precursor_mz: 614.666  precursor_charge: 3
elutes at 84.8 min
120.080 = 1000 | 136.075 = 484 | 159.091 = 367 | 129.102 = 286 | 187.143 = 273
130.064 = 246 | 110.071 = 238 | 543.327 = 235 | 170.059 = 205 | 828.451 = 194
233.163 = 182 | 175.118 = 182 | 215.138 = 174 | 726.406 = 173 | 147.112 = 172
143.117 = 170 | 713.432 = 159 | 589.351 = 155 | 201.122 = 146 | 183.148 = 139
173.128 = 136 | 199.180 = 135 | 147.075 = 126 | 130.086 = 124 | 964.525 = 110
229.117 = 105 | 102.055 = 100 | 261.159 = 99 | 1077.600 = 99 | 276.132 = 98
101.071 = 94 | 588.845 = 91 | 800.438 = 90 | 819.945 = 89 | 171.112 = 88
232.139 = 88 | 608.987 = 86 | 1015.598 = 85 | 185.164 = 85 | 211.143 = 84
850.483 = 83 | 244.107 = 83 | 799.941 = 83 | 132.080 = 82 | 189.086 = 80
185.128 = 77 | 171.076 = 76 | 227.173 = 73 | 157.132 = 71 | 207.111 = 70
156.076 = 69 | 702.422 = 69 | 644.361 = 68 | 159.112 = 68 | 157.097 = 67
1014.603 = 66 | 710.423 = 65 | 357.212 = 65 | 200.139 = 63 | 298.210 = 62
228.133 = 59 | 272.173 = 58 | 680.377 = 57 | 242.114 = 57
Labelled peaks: 175.118 y1; 543.327 y5; 713.432 y7; 357.212 y7^2; 850.483 y8; 964.525 y9; 1077.600 y10; 588.845 y11^2; 726.406 y13^2; 799.941 y14^2; 828.451 y15^2; 244.107 b2; 644.361 y12-17^2; 819.945 y15-17^2; 608.987 precursor-17^3; 101.071 Imm-Q; 110.071 Imm-H; 120.080 Imm-F; 159.091 Imm-W; 800.438 y14^2+i
Matches:
1) WGFFQVINHGLPSALR (99%)
Molecular formula: C88H128N24O20 | Bonds covered: 10 of 15 | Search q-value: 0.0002 | Precursor neutral mass: 1840.976 Da | Stretches of unproven order: F4-Q5, G10-L11, P12-L15

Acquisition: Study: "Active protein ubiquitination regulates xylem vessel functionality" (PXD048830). The sample under study is from Arabidopsis thaliana. Sample conditions: material: seedling; treatment: dexamethasone (DEX); dose: 10 uM; time: 6 h; medium: Murashige and Skoog medium; extract: ubiquitin remnant (K-ε-GG) peptide immunoprecipitation. Proteins were subjected to digestion with trypsin. The mass spectrometer used was Q Exactive Plus, with HCD as the fragmentation method.